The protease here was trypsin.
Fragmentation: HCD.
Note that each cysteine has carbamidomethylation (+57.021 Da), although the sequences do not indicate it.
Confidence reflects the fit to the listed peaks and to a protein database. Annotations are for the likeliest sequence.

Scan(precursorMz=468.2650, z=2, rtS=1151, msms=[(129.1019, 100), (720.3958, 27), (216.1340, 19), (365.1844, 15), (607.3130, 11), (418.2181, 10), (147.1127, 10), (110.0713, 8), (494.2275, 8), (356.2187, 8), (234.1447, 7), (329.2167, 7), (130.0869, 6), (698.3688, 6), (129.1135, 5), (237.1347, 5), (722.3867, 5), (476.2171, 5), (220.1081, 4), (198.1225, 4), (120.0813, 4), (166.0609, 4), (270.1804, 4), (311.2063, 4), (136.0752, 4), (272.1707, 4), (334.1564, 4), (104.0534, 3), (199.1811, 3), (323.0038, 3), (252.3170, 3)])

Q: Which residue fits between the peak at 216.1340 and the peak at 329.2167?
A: The residue mass of leucine or isoleucine (L/I) is 113.0841, which matches the gap of 113.0827.

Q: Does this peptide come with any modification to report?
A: None to report.

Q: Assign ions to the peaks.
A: 147.1127 y1 +K, 234.1447 y2 +S, 365.1844 y3 +M, 494.2275 y4 +E, 607.3130 y5 +I, 720.3958 y6 +L, 216.1340 b2 +SK, 329.2167 b3 +L, 129.1019 y1-H2O, 130.0869 y1-NH3, 476.2171 y4-H2O, 198.1225 b2-H2O, 311.2063 b3-H2O, 356.2187 internal LIE, 104.0534 imm M

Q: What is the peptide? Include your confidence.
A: SKLIEMSK
Certainty: almost certain
Could also be: none in contention

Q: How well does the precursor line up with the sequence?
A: m/z (calc) = 468.2652; error = -0.3 ppm.

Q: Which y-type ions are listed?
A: y1, y2, y3, y4, y5 and y6.

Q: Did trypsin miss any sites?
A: No cut occurred after K2, so the count is 1.

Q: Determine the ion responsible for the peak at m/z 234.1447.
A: m/z 234.1447 is assigned as y2, that is, the last 2 residues (SK), charge 1+.